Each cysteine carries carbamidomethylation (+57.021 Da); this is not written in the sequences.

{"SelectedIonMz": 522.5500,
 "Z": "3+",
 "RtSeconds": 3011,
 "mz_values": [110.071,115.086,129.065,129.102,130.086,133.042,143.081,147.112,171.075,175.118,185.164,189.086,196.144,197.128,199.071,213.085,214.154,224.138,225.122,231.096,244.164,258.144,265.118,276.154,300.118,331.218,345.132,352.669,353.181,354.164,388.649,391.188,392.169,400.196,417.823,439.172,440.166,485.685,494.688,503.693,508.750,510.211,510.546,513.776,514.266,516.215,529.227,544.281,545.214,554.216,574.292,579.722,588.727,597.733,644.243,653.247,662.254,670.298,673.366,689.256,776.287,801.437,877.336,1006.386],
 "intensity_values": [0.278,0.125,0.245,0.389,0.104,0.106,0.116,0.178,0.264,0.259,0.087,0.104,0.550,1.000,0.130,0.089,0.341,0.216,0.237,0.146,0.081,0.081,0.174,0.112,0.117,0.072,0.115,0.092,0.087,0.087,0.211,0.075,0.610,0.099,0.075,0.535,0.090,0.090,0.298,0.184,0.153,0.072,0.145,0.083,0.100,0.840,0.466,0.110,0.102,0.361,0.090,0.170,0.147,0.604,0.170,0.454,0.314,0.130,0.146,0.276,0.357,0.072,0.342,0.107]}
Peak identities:
175.118 → y_1
392.169 → y_3
529.227 → y_4
265.118 → y_4^2
689.256 → y_5
345.132 → y_5^2
776.287 → y_6
388.649 → y_6^2
877.336 → y_7
439.172 → y_7^2
1006.386 → y_8
503.693 → y_8^2
554.216 → y_9^2
597.733 → y_10^2
662.254 → y_11^2
494.688 → y_8-18^2
545.214 → y_9-18^2
588.727 → y_10-18^2
653.247 → y_11-18^2
224.138 → b_2-18
225.122 → b_2-17
353.181 → b_3-18
354.164 → b_3-17
670.298 → b_6-18
214.154 → a_2
516.215 → precursor-18^3
171.075 → int. ST-18
189.086 → int. ST
213.085 → int. TE-18
231.096 → int. TE
110.071 → imm. H
133.042 → imm. C(cam)
Call: QIESTETSCHGCR at M+1
Chance of being right: 90%
Alternatives: none close
Modified residues: only the fixed ones
Chemical formula: C59H97N21O25S2
Calculated monoisotopic mass: 1563.6406 Da
Share of listed intensity explained: 63%
Cleavages seen: 10 of 12
Source protein: E3 ubiquitin-protein ligase RNF114 (RNF114, Q9Y508)
Observed mass: 1564.628 Da (M+1 peak)
Order not shown by the fragments: Q1-I2, G11-C12

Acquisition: Sample: Homo sapiens. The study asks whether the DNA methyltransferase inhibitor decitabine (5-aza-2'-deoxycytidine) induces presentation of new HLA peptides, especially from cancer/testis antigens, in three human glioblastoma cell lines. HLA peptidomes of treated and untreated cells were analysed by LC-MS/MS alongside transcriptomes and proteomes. Sample conditions: material: glioblastoma cell line cells. The technique used to fragment the peptides was HCD.